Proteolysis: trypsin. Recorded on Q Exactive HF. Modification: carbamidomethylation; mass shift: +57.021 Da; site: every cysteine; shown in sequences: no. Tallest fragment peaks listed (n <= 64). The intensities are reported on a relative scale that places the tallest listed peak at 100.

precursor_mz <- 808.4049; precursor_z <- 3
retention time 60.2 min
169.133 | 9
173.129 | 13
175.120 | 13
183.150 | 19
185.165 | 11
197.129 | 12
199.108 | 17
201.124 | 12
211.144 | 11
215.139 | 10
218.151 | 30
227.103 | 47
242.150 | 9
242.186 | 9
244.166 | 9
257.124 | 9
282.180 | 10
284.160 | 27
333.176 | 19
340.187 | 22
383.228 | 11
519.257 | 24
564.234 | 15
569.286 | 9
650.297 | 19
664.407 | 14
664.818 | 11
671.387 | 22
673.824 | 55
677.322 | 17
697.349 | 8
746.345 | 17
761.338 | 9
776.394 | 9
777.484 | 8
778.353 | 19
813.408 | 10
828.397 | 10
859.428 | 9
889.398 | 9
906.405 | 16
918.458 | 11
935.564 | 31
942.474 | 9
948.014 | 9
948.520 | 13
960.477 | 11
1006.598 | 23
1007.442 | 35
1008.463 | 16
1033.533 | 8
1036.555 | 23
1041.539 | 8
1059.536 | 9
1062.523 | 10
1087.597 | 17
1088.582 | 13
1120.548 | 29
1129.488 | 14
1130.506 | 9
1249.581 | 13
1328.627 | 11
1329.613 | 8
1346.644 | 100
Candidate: GSQQYISLTVPELTQQMWDAK, high, 99%
Mods: none; Chemical formula: C107H167N27O35S; Calculated monoisotopic mass: 2422.1839 Da; Mass error: +3.7 ppm; Explained intensity: 59%; Backbone bonds with an ion: 12 of 20; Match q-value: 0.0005; Measured neutral mass: 2422.193 Da; Order taken from the database: G1-Y5, S7-V10, A20-K21
Fragment annotation: 218.151 = y2 +AK, 333.176 = y3 +D, 519.257 = y4 +W, 650.297 = y5 +M, 778.353 = y6 +Q, 906.405 = y7 +Q, 1007.442 = y8 +T, 1120.548 = y9 +L, 1249.581 = y10 +E, 1346.644 = y11 +P, 673.824 = y11²⁺, 564.234 = b5, 677.322 = b6 +I, 201.124 = y2-NH3, 761.338 = y6-NH3, 889.398 = y7-NH3, 1328.627 = y11-H2O, 1329.613 = y11-NH3, 664.818 = y11-H2O²⁺, 746.345 = b7-H2O, 859.428 = b8-H2O, 960.477 = b9-H2O, 1059.536 = b10-H2O, 169.133 = VP-CO internal, 197.129 = VP internal, 199.108 = PE-CO internal, 215.139 = LT internal, 227.103 = PE internal, 257.124 = QQ internal, 340.187 = PEL internal, 697.349 = PELTQQ internal